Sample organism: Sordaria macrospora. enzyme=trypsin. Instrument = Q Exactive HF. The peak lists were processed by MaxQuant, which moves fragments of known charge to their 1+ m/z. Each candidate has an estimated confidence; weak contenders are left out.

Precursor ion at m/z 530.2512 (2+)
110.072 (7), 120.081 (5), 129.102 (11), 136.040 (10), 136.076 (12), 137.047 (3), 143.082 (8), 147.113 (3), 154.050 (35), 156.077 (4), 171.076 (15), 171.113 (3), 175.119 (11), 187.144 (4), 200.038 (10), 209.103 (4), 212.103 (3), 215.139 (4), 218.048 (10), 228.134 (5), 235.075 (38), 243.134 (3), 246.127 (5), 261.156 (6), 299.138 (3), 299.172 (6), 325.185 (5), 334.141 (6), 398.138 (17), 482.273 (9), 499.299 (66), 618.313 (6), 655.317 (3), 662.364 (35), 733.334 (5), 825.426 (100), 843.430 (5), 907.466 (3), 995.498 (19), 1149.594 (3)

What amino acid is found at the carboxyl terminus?
Arginine (R)

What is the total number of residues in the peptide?
Residue count: 8.

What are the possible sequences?
SM[+15.9949]YYPNLR, probability 0.99

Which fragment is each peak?
- immonium Y, 136.076
- b2-CH4SO, 171.076
- y1, 175.119
- int(PN), 212.103
- int(NL), 228.134
- b2, 235.075
- int(PNL), 325.185
- b3-CH4SO, 334.141
- b3, 398.138
- y4-NH3, 482.273
- y4, 499.299
- y5, 662.364
- y6, 825.426